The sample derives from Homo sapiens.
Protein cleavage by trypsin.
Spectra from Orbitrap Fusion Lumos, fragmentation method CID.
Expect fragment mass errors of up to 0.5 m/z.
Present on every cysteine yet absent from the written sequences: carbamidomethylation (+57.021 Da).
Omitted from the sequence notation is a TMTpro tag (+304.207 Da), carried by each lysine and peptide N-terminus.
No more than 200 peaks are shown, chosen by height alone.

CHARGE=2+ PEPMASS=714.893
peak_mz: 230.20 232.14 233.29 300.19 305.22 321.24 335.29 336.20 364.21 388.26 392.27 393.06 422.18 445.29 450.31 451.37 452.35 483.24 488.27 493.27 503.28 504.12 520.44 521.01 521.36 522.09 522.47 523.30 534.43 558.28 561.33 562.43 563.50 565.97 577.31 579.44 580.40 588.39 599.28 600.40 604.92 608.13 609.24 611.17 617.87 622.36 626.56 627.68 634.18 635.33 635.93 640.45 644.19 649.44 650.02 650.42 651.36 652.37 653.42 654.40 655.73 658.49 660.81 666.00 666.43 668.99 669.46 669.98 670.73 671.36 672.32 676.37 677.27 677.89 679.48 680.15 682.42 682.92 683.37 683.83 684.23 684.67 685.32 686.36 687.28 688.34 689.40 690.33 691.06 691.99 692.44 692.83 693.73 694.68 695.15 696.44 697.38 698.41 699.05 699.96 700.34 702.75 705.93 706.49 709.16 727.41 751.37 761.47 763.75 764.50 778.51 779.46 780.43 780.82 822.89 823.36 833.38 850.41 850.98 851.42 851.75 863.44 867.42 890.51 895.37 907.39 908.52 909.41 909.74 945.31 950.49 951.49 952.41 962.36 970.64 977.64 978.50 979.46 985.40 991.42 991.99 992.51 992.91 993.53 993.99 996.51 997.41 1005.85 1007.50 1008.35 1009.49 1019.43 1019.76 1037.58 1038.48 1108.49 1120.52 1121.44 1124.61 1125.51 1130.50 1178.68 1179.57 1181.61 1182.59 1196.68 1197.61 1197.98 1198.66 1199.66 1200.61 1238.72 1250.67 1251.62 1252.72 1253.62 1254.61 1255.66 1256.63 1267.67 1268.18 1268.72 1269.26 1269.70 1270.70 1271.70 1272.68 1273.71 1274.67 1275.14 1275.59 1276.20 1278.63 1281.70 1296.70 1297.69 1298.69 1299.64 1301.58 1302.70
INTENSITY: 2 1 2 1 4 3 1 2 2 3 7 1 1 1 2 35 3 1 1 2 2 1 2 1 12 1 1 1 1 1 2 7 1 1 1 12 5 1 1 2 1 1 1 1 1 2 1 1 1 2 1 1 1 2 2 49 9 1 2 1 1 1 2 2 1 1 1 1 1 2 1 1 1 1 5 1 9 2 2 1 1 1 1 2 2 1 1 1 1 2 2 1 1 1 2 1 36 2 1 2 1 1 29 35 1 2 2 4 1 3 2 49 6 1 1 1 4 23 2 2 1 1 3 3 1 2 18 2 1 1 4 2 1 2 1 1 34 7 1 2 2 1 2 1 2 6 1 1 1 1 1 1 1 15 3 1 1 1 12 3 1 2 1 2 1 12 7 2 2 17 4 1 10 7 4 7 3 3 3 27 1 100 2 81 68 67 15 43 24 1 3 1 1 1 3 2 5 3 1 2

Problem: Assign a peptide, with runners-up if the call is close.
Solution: SEEEAQK
Chance of being right: 95%

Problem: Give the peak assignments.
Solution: b1 (392.27), y1 (451.37), y1 M+1 (452.35), a2 (493.27), b2 (521.36), y2-H2O (561.33), y2-NH3 (562.43), y2-NH3 M+1 (563.50), y2 (579.44), y2 M+1 (580.40), a3 (622.36), y3 (650.42), y3 M+1 (651.36), parent-H2O 2+ (705.93), a4 (751.37), y4 (779.46), y4 M+1 (780.43), b5 (850.41), y5-H2O (890.51), y5 (908.52), y5 M+1 (909.41), a6 (950.49), b6 (978.50), b6 M+1 (979.46), y6 (1037.58), y6 M+1 (1038.48)